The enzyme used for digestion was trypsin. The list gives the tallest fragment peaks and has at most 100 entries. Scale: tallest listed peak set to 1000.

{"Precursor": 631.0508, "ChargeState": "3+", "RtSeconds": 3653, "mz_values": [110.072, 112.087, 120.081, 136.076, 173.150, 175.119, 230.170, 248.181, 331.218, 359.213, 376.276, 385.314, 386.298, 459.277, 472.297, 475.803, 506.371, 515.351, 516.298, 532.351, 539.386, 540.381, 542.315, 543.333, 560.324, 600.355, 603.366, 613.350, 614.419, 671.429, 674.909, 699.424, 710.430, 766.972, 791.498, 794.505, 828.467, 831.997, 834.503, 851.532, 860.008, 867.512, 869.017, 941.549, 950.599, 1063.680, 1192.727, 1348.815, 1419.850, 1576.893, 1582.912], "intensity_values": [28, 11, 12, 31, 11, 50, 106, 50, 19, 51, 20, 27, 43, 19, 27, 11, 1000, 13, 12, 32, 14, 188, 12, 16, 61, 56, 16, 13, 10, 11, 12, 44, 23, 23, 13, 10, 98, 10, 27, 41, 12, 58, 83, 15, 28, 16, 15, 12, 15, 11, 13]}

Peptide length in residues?
The peptide is 13 residues long.

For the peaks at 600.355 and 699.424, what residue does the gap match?
The residue mass of valine (V) is 99.068, which matches the gap of 99.069.

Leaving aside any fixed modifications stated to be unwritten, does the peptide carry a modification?
Yes, as follows: a TMT 6/10/11-plex tag on the N-terminus and a TMT 6/10/11-plex tag on K12.

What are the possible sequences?
[+229.1629]-EIAGVEIVGYVK[+229.1629]R
ID confidence: confident, 99%
Other candidates: none

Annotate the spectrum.
Imm-R-NH3 (112.09) | Imm-Y (136.08) | y1 (175.12) | cleaved tag (230.17) | a1 (331.22) | b1 (359.21) | b2 (472.30) | y6++ (475.80) | y2-NH3 (515.35) | y7++ (532.35) | b3 (543.33) | b4 (600.36) | y3-NH3 (614.42) | a5 (671.43) | y10++ (674.91) | b5 (699.42) | y11++ (710.43) | y12++ (766.97) | y4 (794.51) | b6 (828.47) | y5-NH3 (834.50) | y5 (851.53) | b7 (941.55) | y6 (950.60) | y7 (1063.68) | y8 (1192.73) | y10 (1348.82) | y11 (1419.85)

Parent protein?
Chorismate synthase (aroC, Q31RS5), residues 146 to 158 (shared; other genes: 1).

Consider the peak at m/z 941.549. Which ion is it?
m/z 941.549 corresponds to b7, i.e. the first 7 residues (EIAGVEI), charge 1+.

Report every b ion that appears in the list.
b1, b2, b3, b4, b5, b6 and b7.

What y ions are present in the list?
y1, y4, y5, y6, y7, y8, y10, y11 and y12.